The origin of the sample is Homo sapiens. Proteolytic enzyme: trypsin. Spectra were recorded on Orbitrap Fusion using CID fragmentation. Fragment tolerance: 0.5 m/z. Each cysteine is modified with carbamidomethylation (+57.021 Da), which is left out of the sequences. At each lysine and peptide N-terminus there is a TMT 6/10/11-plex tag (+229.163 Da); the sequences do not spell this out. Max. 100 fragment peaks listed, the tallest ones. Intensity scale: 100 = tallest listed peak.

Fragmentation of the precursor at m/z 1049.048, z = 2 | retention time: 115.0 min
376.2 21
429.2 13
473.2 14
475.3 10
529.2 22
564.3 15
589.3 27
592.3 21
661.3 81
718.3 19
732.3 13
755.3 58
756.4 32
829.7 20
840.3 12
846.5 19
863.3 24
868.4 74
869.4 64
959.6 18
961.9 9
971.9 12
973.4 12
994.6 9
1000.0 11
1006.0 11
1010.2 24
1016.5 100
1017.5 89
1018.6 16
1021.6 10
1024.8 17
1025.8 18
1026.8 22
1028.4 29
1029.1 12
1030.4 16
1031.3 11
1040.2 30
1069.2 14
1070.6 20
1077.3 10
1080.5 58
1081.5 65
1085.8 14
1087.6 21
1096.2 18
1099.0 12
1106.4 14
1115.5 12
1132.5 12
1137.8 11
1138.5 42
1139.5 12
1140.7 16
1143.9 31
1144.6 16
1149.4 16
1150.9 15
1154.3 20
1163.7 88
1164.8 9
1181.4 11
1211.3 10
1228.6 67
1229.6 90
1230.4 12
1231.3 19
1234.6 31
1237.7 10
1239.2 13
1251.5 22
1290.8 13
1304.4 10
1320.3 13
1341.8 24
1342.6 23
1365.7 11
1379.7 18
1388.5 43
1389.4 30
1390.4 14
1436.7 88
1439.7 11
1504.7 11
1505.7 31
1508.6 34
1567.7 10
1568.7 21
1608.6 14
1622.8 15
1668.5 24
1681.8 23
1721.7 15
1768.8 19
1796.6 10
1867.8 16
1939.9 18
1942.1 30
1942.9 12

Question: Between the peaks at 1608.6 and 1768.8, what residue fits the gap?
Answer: A difference of 160.2 is observed; it matches cysteine (C) with carbamidomethylation, residue mass 160.0.

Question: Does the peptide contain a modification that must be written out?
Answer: None.

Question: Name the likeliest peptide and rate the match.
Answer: VCGDAMFQLQENVK 99%

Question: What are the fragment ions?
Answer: y1 at 376.2; y2 at 475.3; y3 at 589.3; b4 at 661.3; y4 at 718.3; b5 at 732.3; y5 at 846.5; b6 at 863.3; y6 at 959.6; parent-H2O++ at 1040.2; y7-NH3 at 1070.6; y7 at 1087.6; b8 at 1138.5; b8 M+1 at 1139.5; y8 at 1234.6; b9 at 1251.5; y9 at 1365.7; b10 at 1379.7; y10 at 1436.7; b11 at 1508.6; y12 at 1608.6; b12 at 1622.8; b13 at 1721.7; y13 at 1768.8

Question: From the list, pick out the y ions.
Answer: y1, y2, y3, y4, y5, y6, y7, y8, y9, y10, y12 and y13.

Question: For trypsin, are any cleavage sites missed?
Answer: No missed cleavages.